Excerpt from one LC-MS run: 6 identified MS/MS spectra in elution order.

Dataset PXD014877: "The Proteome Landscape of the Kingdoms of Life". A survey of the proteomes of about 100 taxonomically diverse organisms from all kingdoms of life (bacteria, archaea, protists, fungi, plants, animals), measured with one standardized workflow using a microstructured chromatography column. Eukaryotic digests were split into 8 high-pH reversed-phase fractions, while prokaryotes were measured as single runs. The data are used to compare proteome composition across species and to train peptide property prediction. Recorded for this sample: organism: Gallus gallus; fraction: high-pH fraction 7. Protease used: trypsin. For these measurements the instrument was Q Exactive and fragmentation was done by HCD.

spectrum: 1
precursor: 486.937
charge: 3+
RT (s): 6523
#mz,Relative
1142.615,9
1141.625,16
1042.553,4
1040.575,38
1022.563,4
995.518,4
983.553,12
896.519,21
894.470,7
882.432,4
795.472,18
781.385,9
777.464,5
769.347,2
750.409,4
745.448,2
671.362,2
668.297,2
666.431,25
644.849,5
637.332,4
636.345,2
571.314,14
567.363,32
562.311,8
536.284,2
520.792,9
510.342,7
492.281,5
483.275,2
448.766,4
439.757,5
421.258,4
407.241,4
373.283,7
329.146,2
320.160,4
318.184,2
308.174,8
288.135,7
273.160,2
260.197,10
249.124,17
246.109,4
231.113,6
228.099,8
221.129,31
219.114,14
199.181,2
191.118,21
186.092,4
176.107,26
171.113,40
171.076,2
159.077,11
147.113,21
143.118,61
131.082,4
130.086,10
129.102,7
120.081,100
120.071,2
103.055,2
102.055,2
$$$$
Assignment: VAFTGSTEVGHLIK
Match probability: 0.99
Protein match: aldehyde dehydrogenase (NAD(+)) (ALDH2, A0A8V1ABW8)
Residues: 326-339
Order not fixed by the main ion series: V1-A2
Peak assignments:
102.055 imm E
120.081 imm F
129.102 y1-H2O
130.086 y1-NH3
131.082 int. TG-CO
143.118 a2
147.113 y1
159.077 int. TG
171.113 b2
191.118 int. AF-CO
219.114 int. AF
221.129 int. FT-CO
228.099 int. TGS-H2O
231.113 int. FT-H2O
246.109 int. TGS
249.124 int. FT
260.197 y2
308.174 int. GHL
318.184 b3
320.160 int. AFT
373.283 y3
407.241 int. VGHL
421.258 int. GHLI
439.757 y8-H2O++
448.766 y8++
483.275 y9-H2O++
492.281 y9++
510.342 y4
520.792 y10++
562.311 y11-H2O++
567.363 y5
571.314 y11++
644.849 y12++
666.431 y6
671.362 y13-H2O++
777.464 y7-H2O
795.472 y7
896.519 y8
983.553 y9
1022.563 y10-H2O
1040.575 y10
1141.625 y11

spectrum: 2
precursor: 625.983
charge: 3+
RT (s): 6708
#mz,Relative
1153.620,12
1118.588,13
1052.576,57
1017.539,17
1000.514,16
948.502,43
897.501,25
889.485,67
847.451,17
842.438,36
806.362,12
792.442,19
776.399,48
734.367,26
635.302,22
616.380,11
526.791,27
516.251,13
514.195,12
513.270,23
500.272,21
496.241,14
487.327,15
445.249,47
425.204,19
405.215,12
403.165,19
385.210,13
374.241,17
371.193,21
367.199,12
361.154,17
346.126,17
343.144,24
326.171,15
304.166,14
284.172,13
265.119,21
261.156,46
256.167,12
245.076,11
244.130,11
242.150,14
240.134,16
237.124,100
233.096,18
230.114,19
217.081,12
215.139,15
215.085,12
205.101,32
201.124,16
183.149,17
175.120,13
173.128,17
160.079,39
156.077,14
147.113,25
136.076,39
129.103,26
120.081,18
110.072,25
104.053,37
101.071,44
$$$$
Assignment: TYTDELTPIDSAVSVHK
Match probability: 0.90
Protein match: NADH dehydrogenase [ubiquinone] iron-sulfur protein 3, mitochondrial (NDUFS3, A0A8V1A222)
Residues: 166-182
Order not fixed by the main ion series: T1-Y2, T3-L6, P8-I9, D10-V15
Peak assignments:
110.072 imm H
129.103 y1-H2O
136.076 imm Y
147.113 y1
237.124 a2
265.119 b2
284.172 y2
326.171 int. PID
346.126 int. TDE
526.791 y10++
806.362 b7-H2O
842.438 y8
1052.576 y10
1153.620 y11

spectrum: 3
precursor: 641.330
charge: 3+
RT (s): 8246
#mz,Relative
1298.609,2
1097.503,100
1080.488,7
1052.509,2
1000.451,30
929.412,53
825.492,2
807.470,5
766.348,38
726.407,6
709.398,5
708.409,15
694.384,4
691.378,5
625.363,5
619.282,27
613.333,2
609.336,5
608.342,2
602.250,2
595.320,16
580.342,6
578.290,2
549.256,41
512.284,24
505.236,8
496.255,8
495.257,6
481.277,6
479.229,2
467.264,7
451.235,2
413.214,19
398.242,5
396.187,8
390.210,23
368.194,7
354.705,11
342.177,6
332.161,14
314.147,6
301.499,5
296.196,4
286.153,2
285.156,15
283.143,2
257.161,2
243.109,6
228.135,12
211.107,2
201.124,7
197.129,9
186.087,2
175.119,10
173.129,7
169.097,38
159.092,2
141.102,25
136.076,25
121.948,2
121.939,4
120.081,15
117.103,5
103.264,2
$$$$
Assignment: VQNAVITVPAYFNDSQR
Match probability: 0.99
Order not fixed by the main ion series: V1-Q2, S15-Q16
Peak assignments:
120.081 imm F
136.076 imm Y
141.102 int. PA-CO
169.097 int. PA
173.129 int. TV-CO
175.119 y1
186.087 int. NA
197.129 int. VP
201.124 int. TV
211.107 b2-NH3
228.135 b2
243.109 int. QN
285.156 int. NAV
286.153 y2-NH3
314.147 int. QNA
332.161 int. PAY
342.177 b3
390.210 y3
396.187 b4-NH3
398.242 int. NAVI
413.214 b4
479.229 int. PAYF
495.257 b5-NH3
505.236 y4
512.284 b5
549.256 y9++
602.250 y5-NH3
608.342 b6-NH3
619.282 y5
625.363 b6
708.409 b7-H2O
709.398 b7-NH3
726.407 b7
766.348 y6
807.470 b8-H2O
825.492 b8
929.412 y7
1000.451 y8
1080.488 y9-NH3
1097.503 y9

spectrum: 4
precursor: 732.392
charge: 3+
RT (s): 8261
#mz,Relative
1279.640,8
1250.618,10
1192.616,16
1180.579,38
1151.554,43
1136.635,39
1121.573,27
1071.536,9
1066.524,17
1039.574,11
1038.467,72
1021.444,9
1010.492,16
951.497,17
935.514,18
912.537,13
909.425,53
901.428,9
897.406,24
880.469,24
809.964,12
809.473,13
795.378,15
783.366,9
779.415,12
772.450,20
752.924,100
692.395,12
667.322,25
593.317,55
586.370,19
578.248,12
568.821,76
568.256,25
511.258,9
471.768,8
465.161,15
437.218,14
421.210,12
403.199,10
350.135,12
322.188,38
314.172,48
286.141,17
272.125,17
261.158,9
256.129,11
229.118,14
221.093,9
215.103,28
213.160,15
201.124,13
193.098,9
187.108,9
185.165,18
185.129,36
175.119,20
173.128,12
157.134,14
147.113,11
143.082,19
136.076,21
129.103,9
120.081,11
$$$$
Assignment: LDGYELPGTLPPHLVPPSHR
Match probability: 0.99
Protein match: EH domain containing 4 (EHD4, F1NV47)
Residues: 516-535
Order not fixed by the main ion series: L1-D2, Y4-E5, P7-L10, H13-V15, P16-H19
Peak assignments:
136.076 imm Y
175.119 y1
201.124 a2
229.118 b2
256.129 int. PGT
286.141 b3
350.135 int. GYE
465.161 int. DGYE
471.768 y8++
568.821 y10++
578.248 b5
593.317 y5
752.924 y14++
809.473 y15++
1039.574 y9
1136.635 y10
Probable co-eluting peptide: VDVLENQVMDFR (2+), giving b2 215.103, b3 314.172, y2 322.188, y3 437.218, y4 568.256, y5 667.322, y6 795.378, y7 909.425, y8 1038.467, y9 1151.554, y10 1250.618

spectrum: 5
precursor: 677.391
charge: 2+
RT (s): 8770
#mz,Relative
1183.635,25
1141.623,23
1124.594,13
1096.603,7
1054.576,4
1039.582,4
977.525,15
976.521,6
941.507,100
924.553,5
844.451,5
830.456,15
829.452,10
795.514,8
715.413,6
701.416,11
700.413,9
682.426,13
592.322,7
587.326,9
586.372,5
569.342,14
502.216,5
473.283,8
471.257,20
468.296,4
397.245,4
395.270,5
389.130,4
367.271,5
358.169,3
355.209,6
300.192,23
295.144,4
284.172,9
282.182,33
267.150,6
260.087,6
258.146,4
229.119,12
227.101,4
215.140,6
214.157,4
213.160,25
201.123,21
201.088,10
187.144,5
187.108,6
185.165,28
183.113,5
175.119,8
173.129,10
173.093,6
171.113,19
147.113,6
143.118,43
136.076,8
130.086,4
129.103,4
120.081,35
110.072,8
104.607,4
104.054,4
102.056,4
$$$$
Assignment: LVSLPEEIGQLR
Match probability: 0.99
Order not fixed by the main ion series: L1-V2, G9-L11
Peak assignments:
102.056 imm E
143.118 int. IG-CO
171.113 int. IG
173.129 int. SL-CO
175.119 y1
183.113 int. SL-H2O
185.165 a2
187.108 int. VS
201.123 int. SL
213.160 b2
227.101 int. PE
282.182 b3-H2O
300.192 b3
395.270 b4-H2O
397.245 int. VSLP
471.257 y8++
473.283 y4
569.342 y5-NH3
586.372 y5
715.413 y6
844.451 y7
941.507 y8
1124.594 y10-NH3
1141.623 y10

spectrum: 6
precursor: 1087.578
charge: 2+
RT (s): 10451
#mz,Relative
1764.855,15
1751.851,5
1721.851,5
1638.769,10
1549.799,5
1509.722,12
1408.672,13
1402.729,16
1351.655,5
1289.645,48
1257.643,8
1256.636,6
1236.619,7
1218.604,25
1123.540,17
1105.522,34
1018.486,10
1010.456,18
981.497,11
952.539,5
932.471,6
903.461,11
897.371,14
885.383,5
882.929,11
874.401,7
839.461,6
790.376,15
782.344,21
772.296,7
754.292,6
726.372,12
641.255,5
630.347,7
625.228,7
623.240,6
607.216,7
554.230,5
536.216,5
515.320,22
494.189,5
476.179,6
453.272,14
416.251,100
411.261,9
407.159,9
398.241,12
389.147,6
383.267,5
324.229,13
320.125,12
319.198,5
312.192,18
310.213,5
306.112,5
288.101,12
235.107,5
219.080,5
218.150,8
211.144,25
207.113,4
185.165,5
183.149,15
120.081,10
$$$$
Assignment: LVPLLETGDIIIDGGNSEYR
Match probability: 0.90
Order not fixed by the main ion series: L1-V2, G14-R20
Peak assignments:
185.165 a2
310.213 b3
324.229 int. PLL
453.272 int. PLLE
494.189 int. NSEY
782.344 y7
897.371 y8
981.497 y18++
1010.456 y9
1105.522 y10-H2O
1123.540 y10
1218.604 y11-H2O
1236.619 y11
1351.655 y12
1408.672 y13
1509.722 y14
1638.769 y15
1751.851 y16